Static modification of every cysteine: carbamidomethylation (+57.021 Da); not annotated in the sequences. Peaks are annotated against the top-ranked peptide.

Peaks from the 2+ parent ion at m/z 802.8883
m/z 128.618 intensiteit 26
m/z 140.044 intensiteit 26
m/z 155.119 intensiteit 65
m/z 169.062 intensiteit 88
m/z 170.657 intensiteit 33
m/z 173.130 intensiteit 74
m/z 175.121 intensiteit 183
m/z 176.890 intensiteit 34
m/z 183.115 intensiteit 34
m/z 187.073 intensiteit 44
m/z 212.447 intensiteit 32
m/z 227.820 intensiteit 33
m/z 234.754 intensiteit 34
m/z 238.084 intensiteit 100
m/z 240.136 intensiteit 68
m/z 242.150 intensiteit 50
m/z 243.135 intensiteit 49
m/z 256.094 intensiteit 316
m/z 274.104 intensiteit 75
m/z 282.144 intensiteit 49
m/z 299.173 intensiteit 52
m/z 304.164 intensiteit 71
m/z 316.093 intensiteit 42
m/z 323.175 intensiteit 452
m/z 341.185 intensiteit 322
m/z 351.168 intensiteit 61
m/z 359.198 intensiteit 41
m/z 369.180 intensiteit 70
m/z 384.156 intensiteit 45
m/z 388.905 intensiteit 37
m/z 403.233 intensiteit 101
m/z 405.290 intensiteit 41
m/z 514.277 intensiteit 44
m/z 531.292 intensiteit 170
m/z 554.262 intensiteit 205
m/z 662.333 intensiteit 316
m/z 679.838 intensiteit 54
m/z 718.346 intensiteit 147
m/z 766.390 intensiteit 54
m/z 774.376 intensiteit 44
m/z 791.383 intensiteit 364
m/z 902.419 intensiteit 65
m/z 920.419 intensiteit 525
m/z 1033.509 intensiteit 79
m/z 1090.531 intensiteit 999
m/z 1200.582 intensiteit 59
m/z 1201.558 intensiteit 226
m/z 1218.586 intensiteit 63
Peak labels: 175.121 = y1+ | 304.164 = y2+ | 403.233 = y3+ | 531.292 = y4+ | 662.333 = y5+ | 791.383 = y6+ | 920.419 = y7+ | 1033.509 = y8+ | 1090.531 = y9+ | 1218.586 = y10+ | 187.073 = b2+ | 274.104 = b3+ | 902.419 = y7-H2O+ | 1200.582 = y10-H2O+ | 1201.558 = y10-NH3+ | 169.062 = b2-H2O+ | 256.094 = b3-H2O+ | 369.180 = b4-H2O+ | 554.262 = b6-H2O+ | 242.150 = int. IQ | 243.135 = int. LE | 299.173 = int. IQG
Possible sequences:
  EGSIQGLEEMQVER (confidence 0.99)
PTMs: none
Molecular formula: C65H109N19O26S
Theoretical neutral mass: 1603.7512 Da
Explained intensity: 68%
Bonds covered: 12 of 13
Taxon: Homo sapiens
Precursor neutral mass: 1603.762 Da

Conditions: Sample: Homo sapiens. Digestion of the proteins employed trypsin. Peptides were fragmented with HCD.